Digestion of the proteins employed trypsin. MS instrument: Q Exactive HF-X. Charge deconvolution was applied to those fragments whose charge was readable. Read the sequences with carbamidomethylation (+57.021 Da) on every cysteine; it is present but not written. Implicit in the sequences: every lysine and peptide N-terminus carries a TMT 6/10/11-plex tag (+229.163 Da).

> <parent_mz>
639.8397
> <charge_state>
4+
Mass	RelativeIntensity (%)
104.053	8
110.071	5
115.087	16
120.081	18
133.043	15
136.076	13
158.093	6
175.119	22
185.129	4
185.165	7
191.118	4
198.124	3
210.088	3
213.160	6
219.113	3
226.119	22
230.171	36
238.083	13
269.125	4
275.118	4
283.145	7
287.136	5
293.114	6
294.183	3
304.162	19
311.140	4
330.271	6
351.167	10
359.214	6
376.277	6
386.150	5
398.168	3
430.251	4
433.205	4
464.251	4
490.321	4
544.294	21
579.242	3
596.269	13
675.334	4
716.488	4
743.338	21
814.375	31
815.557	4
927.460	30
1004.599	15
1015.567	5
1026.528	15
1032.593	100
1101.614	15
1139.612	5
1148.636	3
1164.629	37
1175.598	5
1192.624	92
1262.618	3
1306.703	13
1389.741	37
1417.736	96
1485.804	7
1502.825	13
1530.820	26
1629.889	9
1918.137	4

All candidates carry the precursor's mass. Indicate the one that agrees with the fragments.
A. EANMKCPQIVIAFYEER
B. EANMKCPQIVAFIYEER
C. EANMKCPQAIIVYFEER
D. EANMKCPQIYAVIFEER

Result: A, EANMKCPQIVIAFYEER.

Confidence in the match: high
Assigned peaks:
y1: 175.119
y2: 304.162
y3: 433.205
y4: 596.269
y5: 743.338
y6: 814.375
y7: 927.460
y8: 1026.528
y9: 1139.612
b1: 359.214
b2: 430.251
b3: 544.294
b4: 675.334
b5: 1032.593
b6: 1192.624
b8: 1417.736
b9: 1530.820
b10: 1629.889
y1-NH3: 158.093
y2-NH3: 287.136
y4-NH3: 579.242
b5-NH3: 1015.567
b6-NH3: 1175.598
a5: 1004.599
a6: 1164.629
a8: 1389.741
a9: 1502.825
internal-IA: 185.129
internal-IV-CO: 185.165
internal-AF-CO: 191.118
internal-PQ-CO: 198.124
internal-IV: 213.160
internal-AF: 219.113
internal-PQ: 226.119
internal-FY-CO: 283.145
internal-YE: 293.114
internal-FY: 311.140
internal-CPQ: 386.150
imm M: 104.053
imm F: 120.081
imm C(cam): 133.043
imm Y: 136.076
tag ion: 230.171